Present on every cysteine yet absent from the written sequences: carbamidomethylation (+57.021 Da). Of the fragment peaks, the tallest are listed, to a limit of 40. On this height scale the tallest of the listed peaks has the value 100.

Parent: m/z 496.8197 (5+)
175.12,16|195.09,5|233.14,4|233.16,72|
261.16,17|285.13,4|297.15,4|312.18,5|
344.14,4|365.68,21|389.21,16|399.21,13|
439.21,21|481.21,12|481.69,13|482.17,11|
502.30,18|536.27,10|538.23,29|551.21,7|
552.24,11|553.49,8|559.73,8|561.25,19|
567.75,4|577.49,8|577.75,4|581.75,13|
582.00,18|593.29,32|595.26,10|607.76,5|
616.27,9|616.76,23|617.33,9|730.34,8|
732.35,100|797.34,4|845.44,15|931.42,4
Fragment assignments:
175.12,y1
312.18,y2
399.21,y3
536.27,y4
593.29,y5
297.15,y5++
730.34,y6
365.68,y6++
439.21,y7++
561.25,y9++
559.73,b10++
616.27,b11++
552.24,y9-H2O++
616.76,y10-NH3++
344.14,int DDL
481.21,int HDDL
Matches: {"(carb)-LGGHDDLHDDLQEDFHGHSHR": "confident, 99%"}
Mods: carbamylation on the N-terminus
Explained intensity: 35%
Bond coverage: 10 of 20
From protein: Zinc transporter SLC39A7 (SLC39A7, Q92504)
Position in protein: 28-48
Taxon: Homo sapiens
Measured neutral mass: 2479.062 Da

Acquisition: Organism: Homo sapiens. Experimental condition: strain: LoVo. These are HCD spectra.